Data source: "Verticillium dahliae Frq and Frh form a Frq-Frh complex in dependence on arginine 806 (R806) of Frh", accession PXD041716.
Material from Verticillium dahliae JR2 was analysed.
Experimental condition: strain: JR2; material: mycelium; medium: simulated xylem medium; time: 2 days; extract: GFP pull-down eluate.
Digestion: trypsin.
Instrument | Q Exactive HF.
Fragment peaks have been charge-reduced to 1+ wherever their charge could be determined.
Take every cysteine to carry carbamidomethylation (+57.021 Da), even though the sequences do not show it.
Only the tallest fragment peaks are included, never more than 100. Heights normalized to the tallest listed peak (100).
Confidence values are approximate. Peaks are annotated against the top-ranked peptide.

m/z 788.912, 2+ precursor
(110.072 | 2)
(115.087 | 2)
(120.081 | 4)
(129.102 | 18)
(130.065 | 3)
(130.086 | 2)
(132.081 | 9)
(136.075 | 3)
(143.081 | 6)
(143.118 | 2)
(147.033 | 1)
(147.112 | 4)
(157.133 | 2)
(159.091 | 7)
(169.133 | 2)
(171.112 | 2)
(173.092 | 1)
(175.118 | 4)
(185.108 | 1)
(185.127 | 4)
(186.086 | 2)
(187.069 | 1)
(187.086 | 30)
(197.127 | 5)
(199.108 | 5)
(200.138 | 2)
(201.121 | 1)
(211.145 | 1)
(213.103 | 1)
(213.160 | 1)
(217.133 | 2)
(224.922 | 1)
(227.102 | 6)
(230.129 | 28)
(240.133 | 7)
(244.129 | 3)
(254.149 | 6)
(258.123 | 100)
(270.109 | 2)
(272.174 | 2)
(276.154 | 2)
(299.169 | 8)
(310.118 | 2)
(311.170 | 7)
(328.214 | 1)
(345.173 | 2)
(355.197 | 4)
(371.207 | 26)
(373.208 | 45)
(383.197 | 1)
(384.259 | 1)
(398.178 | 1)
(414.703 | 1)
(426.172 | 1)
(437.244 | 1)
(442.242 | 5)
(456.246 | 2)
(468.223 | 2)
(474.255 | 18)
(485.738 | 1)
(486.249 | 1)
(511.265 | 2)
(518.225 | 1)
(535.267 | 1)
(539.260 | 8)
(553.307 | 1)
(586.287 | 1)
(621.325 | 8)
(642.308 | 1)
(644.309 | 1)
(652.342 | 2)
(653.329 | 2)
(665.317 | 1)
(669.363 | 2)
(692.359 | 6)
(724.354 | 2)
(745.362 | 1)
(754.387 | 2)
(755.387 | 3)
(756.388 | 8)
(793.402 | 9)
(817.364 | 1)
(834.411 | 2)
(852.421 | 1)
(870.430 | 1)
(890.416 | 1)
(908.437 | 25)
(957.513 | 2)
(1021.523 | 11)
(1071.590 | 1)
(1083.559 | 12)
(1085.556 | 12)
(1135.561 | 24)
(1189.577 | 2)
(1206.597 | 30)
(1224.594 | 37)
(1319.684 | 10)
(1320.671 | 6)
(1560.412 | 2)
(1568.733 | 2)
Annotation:
ion	m/z
y1	147.112
y2	276.154
y3	373.208
y4	474.255
y5	621.325
y6	692.359
y7	793.402
y8	908.437
y9	1021.523
y9++	511.265
y10	1135.561
y11	1206.597
y12	1319.684
b2	258.123
b3	371.207
b4	442.242
b6	669.363
y1-H2O	129.102
y1-NH3	130.086
y3-H2O	355.197
y4-H2O	456.246
y8-H2O	890.416
y11-NH3	1189.577
b5-NH3	539.260
b6-NH3	652.342
a2	230.129
int LA-CO	157.133
int TP-CO	171.112
int TA	173.092
int LA	185.127
int AN	186.086
int TP	199.108
int PE	227.102
int LAN	299.169
imm. F	120.081
imm. W	159.091
Interpretation: AWLANLDTAFTPEK
Conf.: very likely, 90%
Formula: C73H109N17O22
Monoisotopic mass: 1575.7933 Da
Matched intensity: 65%
Bonds covered: 12 of 13
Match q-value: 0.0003
Source protein: Pyruvate kinase (BJF96_g1219, A0A2J8CF38)
Position in protein: 16-29
Protein's organism: Verticillium dahliae
Peptide ends: one end was not made by the enzyme